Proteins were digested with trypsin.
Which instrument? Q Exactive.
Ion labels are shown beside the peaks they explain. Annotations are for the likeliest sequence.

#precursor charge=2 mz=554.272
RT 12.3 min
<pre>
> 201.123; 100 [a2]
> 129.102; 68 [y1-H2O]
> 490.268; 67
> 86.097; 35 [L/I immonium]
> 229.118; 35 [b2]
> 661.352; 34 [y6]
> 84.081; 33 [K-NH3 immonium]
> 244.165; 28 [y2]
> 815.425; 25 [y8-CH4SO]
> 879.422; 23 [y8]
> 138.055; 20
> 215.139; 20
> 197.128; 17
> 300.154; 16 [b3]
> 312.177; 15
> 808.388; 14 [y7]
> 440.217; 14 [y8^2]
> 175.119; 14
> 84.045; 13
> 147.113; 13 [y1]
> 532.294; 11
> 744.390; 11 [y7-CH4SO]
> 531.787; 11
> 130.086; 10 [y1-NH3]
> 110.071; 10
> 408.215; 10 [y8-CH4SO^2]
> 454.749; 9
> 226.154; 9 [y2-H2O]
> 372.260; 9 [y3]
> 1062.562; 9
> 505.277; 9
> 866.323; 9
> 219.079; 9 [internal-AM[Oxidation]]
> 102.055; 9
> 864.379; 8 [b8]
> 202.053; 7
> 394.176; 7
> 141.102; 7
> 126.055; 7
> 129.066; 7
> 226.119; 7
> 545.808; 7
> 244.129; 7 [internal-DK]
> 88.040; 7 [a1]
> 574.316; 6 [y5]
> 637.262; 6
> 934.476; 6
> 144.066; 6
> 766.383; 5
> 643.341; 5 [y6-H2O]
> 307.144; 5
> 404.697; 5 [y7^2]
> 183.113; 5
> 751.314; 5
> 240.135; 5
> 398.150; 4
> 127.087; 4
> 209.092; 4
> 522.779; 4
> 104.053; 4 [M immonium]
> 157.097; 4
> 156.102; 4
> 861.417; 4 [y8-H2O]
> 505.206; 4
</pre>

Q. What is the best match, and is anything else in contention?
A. DIAM[Oxidation]SSDKPK (confident, 99%)